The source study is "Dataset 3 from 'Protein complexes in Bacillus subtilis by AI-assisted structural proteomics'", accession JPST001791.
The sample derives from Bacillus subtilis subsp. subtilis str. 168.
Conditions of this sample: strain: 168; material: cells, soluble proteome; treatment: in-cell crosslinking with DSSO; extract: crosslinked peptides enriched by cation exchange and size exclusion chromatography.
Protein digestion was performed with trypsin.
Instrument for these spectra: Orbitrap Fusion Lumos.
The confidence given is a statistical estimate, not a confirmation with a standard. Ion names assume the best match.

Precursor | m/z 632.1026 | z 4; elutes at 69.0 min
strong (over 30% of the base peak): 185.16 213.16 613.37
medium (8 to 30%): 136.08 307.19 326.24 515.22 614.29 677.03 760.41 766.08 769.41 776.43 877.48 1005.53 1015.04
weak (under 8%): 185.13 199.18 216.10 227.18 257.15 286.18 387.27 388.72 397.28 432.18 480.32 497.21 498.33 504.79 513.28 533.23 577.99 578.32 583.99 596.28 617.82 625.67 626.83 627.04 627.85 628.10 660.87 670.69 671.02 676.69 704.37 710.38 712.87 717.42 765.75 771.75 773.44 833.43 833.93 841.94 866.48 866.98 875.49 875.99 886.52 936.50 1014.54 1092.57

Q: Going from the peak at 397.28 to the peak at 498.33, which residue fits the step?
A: The gap amounts to 101.05; the matching residue is threonine (T) at residue mass 101.05.

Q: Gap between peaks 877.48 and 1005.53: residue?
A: Delta = 128.05; match: glutamine (Q) (residue mass 128.06).

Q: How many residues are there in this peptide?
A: 23 residues.

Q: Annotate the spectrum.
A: 613.37 [y5], 185.16 [a2], 213.16 [b2], 136.08 [Y immonium], 307.19 [y5(2+)], 877.48 [y7], 776.43 [y6], 1015.04 [y18(2+) 13C], 326.24 [b3], 677.03 [y18(3+) 13C], 1005.53 [y8], 185.13 [LA internal], 397.28 [b4], 286.18 [LAT internal], 498.33 [b5], 676.69 [y18(3+)], 866.98 [b17-H2O(2+) 13C], 660.87 [b13(2+)], 1014.54 [y18(2+)], 199.18 [IL-CO internal], 388.72 [y6(2+)], 875.99 [b17(2+) 13C], 628.10 [parent-NH3(4+) 13C], 227.18 [IL internal], 1092.57 [y9], 875.49 [b17(2+)], 866.48 [b17-H2O(2+)], 387.27 [y3], 627.85 [parent-NH3(4+)], 771.75 [y21(3+)], 480.32 [b5-H2O], 710.38 [y19(3+)], 216.10 [SQ internal], 717.42 [b14(2+)]

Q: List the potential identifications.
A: VILATPSGARPAWLSQTYPEVLR (confidence 0.99)

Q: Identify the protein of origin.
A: Beta-galactosidase GanA (ganA, O07012), residues 70 to 92.

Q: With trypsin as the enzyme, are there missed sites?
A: Zero.

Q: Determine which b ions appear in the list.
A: b2, b3, b4, b5, b13, b14 and b17.

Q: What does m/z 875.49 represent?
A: m/z 875.49 is assigned as b17(2+), that is, the first 17 residues (VILATPSGARPAWLSQT), charge 2+.